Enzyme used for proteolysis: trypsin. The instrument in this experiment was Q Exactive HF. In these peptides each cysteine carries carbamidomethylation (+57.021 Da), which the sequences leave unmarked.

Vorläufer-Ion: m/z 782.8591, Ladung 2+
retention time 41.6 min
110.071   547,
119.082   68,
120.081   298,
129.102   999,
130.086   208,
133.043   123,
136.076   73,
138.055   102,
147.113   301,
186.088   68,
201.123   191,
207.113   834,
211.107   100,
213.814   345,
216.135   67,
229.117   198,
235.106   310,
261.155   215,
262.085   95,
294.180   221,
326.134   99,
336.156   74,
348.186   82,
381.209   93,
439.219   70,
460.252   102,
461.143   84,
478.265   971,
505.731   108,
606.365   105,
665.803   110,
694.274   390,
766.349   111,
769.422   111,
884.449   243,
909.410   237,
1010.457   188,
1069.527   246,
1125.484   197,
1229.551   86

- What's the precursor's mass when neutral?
  Multiplying (m/z − 1.00728) by 2 gives a neutral mass of 1563.704 Da.

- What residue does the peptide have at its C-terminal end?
  Lysine, K.

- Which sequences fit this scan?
  SFTCNADYKPSFK (prob. 99%)

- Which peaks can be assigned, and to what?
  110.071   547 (n/a),
119.082   68 (n/a),
120.081   298 (imm F),
129.102   999 (y(1)-18),
130.086   208 (y(1)-17),
133.043   123 (imm C(cam)),
136.076   73 (imm Y),
138.055   102 (n/a),
147.113   301 (y(1)),
186.088   68 (internal-NA),
201.123   191 (n/a),
207.113   834 (a(2)),
211.107   100 (n/a),
213.814   345 (n/a),
216.135   67 (n/a),
229.117   198 (n/a),
235.106   310 (b(2)),
261.155   215 (n/a),
262.085   95 (internal-TC),
294.180   221 (y(2)),
326.134   99 (n/a),
336.156   74 (b(3)),
348.186   82 (n/a),
381.209   93 (y(3)),
439.219   70 (n/a),
460.252   102 (y(4)-18),
461.143   84 (internal-CNAD),
478.265   971 (y(4)),
505.731   108 (n/a),
606.365   105 (y(5)),
665.803   110 (y(11)^2+),
694.274   390 (n/a),
766.349   111 (n/a),
769.422   111 (y(6)),
884.449   243 (y(7)),
909.410   237 (n/a),
1010.457   188 (n/a),
1069.527   246 (y(9)),
1125.484   197 (n/a),
1229.551   86 (y(10))

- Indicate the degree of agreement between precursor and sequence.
  m/z calculated: 782.8587. Resulting error: +0.6 ppm.

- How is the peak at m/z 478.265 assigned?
  Identity of m/z 478.265: y(4) - the last 4 residues (PSFK), charge 1+.